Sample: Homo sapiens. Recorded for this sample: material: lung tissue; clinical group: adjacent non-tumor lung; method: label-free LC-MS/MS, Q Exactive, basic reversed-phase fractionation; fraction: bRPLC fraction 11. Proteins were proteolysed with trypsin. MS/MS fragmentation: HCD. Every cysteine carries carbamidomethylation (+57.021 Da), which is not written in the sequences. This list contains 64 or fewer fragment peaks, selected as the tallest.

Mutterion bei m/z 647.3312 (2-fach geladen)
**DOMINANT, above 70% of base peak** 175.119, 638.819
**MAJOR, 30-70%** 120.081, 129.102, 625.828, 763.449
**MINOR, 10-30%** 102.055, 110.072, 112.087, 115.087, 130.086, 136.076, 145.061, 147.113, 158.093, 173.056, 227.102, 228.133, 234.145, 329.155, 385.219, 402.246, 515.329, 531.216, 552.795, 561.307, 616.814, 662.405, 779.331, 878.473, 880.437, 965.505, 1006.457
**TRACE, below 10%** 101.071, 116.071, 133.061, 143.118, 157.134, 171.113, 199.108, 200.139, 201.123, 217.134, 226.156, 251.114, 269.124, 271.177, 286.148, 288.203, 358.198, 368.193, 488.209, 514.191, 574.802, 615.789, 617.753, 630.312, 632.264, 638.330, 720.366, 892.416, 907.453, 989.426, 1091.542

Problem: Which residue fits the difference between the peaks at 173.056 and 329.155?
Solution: The gap comes to 156.099. The residue that fits is arginine (R), residue mass 156.101.

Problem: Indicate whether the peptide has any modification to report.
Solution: Yes. The peptide carries the following: carbamylation on the N-terminus.

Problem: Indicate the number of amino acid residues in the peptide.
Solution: Its length is 10 residues.

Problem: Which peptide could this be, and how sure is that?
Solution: {"[Carbamyl]-ERSDTFINLR": "99%"}

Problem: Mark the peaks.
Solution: p-NH3++ at 638.819 | y1 at 175.119 | y6 at 763.449 | immonium F at 120.081 | y8 at 965.505 | b6 at 779.331 | b1 at 173.056 | b4 at 531.216 | immonium E at 102.055 | y9++ at 561.307 | y3 at 402.246 | y1-NH3 at 158.093 | b8 at 1006.457 | immonium R-NH3 at 112.087 | y4 at 515.329 | y7 at 878.473 | y5 at 662.405 | a1 at 145.061 | y9-NH3++ at 552.795 | int IN at 228.133 | y3-NH3 at 385.219 | b2 at 329.155 | b7 at 892.416 | y2-NH3 at 271.177 | int IN-CO at 200.139 | b4-NH3 at 514.191 | b5 at 632.264 | b8-NH3 at 989.426 | p-H2O++ at 638.330 | y2 at 288.203

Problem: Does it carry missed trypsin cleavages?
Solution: 1 (after R2).

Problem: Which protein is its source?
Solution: Calpain-2 catalytic subunit (CAPN2, P17655), residues 460 to 469.